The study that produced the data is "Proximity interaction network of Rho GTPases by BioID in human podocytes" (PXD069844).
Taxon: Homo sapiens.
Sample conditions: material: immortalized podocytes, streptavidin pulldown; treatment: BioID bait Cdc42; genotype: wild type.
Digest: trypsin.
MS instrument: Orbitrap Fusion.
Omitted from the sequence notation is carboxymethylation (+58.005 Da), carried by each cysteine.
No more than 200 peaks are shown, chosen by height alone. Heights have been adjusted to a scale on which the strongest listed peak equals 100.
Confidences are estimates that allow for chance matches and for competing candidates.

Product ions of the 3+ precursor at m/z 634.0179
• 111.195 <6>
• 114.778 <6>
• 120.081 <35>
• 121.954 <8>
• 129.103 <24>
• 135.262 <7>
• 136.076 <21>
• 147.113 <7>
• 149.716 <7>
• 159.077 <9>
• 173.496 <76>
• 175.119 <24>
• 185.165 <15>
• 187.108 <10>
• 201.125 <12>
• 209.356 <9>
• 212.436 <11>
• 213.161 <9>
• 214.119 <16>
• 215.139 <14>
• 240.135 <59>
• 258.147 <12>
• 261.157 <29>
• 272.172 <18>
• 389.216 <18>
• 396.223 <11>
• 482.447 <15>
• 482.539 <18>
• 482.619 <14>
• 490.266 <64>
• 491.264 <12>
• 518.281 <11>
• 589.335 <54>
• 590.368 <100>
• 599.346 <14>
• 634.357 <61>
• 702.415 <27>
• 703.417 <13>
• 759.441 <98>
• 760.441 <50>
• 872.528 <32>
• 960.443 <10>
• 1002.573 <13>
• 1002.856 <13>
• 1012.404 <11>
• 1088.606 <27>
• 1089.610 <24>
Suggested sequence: GTVIEVNVSELGLVTQGGK
Conf.: very strong, 99%
Formula: C82H142N22O29 | Error: +0.3 ppm | Bond coverage: 12 of 18 | Protein's organism: Homo sapiens | Order not shown by the fragments: G1-T2, I4-V6, N7-V8, S9-E10
Labelled peaks:
ion	m/z
y8	759.441
y5	490.266
b3-H2O	240.135
y6	589.335
y8 isotope	760.441
y9	872.528
y3	261.157
y11	1088.606
y7	702.415
y1-H2O	129.103
y11 isotope	1089.610
y4	389.216
internal-VN	214.119
internal-VI-CO	185.165
b6	599.346
y7 isotope	703.417
internal-TV	201.125
b3	258.147
y2-NH3	187.108
internal-VI	213.161
b2	159.077
y1	147.113